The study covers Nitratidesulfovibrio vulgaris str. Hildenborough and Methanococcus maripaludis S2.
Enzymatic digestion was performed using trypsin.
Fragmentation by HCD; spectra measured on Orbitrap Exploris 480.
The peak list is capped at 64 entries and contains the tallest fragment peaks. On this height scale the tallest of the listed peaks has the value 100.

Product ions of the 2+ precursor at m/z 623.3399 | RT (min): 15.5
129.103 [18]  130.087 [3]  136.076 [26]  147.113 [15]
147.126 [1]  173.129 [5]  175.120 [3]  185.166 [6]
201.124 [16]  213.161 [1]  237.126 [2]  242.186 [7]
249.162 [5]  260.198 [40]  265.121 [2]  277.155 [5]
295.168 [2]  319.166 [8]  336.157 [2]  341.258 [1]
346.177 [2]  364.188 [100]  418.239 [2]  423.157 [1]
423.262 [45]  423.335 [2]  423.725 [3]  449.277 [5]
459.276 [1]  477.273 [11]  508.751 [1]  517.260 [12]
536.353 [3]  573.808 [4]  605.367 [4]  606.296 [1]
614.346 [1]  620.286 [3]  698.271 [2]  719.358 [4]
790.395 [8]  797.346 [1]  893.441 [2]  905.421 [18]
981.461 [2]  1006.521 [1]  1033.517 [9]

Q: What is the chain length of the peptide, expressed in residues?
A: Peptide length = 11 residues.

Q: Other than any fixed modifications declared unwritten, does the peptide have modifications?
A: Modifications to report: none.

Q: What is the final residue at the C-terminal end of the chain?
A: Arginine, written R.

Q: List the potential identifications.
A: VLKDAVNEAMR
Assignment confidence: almost certain

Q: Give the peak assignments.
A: 175.120 = y1; 620.286 = y5; 719.358 = y6; 790.395 = y7; 905.421 = y8; 1033.517 = y9; 517.260 = y9(2+); 573.808 = y10(2+); 213.161 = b2; 341.258 = b3; 508.751 = y9-NH3(2+); 185.166 = a2

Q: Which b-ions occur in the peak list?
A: b2 and b3.

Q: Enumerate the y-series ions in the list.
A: y1, y5, y6, y7, y8, y9 and y10.

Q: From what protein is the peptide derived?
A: Tryptophan synthase beta chain (trpB, Q6LYI8, Methanococcus maripaludis), residues 164 to 174.